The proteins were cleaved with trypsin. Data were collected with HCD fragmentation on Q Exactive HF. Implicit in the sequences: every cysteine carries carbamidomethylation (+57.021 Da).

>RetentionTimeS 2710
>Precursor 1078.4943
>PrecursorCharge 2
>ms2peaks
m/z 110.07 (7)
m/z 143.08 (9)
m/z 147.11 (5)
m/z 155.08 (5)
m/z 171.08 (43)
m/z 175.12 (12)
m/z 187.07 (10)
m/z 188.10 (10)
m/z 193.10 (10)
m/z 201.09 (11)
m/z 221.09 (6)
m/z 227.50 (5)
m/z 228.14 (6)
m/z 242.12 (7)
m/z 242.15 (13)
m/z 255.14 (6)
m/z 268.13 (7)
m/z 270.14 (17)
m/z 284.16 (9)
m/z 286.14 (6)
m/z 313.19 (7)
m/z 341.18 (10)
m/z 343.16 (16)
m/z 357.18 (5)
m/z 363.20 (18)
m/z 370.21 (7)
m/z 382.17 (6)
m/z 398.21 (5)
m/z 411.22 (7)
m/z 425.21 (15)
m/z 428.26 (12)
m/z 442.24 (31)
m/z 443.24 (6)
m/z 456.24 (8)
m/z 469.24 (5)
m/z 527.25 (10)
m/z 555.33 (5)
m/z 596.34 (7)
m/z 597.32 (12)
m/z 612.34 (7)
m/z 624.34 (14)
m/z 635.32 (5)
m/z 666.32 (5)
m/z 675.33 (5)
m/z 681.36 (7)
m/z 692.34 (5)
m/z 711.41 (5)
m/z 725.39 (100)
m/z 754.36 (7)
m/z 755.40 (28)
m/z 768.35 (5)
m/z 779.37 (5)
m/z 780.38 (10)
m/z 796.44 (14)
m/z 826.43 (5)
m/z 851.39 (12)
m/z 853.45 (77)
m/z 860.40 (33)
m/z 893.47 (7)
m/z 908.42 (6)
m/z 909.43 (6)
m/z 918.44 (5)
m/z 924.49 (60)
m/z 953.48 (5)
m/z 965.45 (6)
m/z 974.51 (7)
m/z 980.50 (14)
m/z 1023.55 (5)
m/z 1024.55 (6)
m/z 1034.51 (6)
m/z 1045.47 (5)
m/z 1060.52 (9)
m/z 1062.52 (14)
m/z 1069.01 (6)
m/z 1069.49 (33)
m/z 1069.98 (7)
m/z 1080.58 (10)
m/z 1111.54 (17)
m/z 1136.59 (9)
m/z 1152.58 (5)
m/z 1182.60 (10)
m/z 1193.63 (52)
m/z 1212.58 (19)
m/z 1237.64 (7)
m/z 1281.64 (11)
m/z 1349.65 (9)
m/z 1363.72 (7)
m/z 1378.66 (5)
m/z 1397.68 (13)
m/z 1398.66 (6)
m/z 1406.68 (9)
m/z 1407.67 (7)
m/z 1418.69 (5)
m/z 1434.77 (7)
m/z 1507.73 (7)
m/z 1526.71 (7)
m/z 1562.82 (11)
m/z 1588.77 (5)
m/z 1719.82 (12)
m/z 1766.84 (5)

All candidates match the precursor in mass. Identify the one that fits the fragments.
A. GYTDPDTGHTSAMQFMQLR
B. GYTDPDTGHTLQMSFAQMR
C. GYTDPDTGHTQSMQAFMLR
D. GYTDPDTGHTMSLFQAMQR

D, peptide GYTDPDTGHTMSLFQAMQR.

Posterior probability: 0.90
Ion assignments: immonium H at 110.07, y1 at 175.12, a2 at 193.10, b2 at 221.09, y11-H2O^2 at 666.32, y11^2 at 675.33, y13^2 at 754.36, y6 at 780.38, y15-H2O^2 at 851.39, y15^2 at 860.40, y7 at 893.47, y8 at 980.50, p-H2O^2 at 1069.49, p-NH3^2 at 1069.98, y9 at 1111.54, y10 at 1212.58, y11 at 1349.65, y12 at 1406.68, y13 at 1507.73, y15 at 1719.82